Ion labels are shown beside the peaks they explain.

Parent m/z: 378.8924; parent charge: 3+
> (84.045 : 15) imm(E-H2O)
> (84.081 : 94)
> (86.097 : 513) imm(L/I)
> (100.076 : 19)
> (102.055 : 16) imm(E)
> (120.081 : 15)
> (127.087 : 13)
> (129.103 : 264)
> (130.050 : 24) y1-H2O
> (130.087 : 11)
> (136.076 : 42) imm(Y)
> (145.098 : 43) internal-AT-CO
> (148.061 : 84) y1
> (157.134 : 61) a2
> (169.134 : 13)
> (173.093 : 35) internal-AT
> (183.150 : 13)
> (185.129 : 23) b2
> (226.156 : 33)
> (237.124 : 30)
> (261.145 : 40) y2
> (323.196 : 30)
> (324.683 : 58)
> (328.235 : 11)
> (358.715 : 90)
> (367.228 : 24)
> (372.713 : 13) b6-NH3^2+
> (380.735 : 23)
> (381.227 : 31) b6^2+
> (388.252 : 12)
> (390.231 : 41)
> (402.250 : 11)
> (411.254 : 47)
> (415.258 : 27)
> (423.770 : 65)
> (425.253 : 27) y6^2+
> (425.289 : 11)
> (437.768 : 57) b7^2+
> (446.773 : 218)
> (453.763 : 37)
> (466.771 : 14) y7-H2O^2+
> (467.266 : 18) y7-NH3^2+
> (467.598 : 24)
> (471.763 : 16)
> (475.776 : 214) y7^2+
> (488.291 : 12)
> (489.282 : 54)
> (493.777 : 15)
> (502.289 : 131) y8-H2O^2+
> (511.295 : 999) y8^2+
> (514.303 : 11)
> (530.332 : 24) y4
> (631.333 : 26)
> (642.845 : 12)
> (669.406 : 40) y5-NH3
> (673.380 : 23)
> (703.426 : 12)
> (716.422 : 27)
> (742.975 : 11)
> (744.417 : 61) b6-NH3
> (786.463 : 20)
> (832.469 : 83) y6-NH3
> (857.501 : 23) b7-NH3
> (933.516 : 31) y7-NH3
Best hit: IATYRRLLE - secure, 99%
PTMs: none
Chemical formula: C51H87N15O14
Error: -0.3 ppm
Bond coverage: 7 of 8
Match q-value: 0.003
Precursor neutral mass: 1133.655 Da

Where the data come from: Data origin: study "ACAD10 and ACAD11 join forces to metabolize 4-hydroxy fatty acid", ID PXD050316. Sample from Homo sapiens. Experimental condition: material: cell lysate affinity pull-down; extract: anti-HA pull-down. Proteolysis: Glu-C. Run on Orbitrap Fusion Lumos, fragmented with HCD.